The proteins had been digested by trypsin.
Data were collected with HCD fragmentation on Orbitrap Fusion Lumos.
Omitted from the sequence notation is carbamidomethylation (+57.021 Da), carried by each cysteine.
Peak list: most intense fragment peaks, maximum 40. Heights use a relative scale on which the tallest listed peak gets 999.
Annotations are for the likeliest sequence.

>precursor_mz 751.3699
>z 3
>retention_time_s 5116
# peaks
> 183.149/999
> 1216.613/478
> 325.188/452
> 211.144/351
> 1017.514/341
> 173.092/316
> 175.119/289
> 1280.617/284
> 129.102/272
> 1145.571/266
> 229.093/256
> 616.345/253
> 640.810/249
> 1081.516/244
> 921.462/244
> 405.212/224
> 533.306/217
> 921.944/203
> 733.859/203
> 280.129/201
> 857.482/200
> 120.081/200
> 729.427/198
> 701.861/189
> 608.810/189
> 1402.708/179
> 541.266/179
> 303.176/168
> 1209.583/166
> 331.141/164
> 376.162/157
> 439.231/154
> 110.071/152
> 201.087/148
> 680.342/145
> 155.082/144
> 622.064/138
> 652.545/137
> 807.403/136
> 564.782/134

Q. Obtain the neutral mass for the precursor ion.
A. 2251.088 Da. Working: subtract the proton mass 1.00728 from the m/z, then multiply by 3.

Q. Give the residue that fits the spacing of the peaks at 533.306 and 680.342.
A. They sit 147.036 apart, and that matches methionine (M) with oxidation (residue mass 147.035).

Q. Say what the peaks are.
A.
175.119: y1 +R
405.212: y3 +TE
533.306: y4 +K
680.342: y5 +M(ox)
1081.516: y8 +CQL
541.266: y8(2+)
1209.583: y9 +Q
1280.617: y10 +A
640.810: y10(2+)
733.859: y12(2+) +SV
807.403: y13(2+) +F
201.087: b2 +EA
616.345: y5-CH4SO
729.427: y6-CH4SO
857.482: y7-CH4SO
1145.571: y9-CH4SO
1216.613: y10-CH4SO
608.810: y10-CH4SO(2+)
1402.708: y12-CH4SO
701.861: y12-CH4SO(2+)
1017.514: y17-H2O(2+)
280.129: b3-H2O
173.092: a2
325.188: int PLN
376.162: int NNF
439.231: int PLNN
120.081: imm. F

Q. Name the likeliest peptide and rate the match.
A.
1) EAPLNNFSVAQCQLM(ox)KTER - 99%

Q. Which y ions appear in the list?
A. y1, y3, y4, y5, y8, y9, y10, y12 and y13.

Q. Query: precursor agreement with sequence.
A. By calculation the m/z is 751.3648, which means an error of +6.8 ppm.

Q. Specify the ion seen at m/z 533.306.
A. The peak at m/z 533.306 is y4: the last 4 residues (KTER), charge 1+.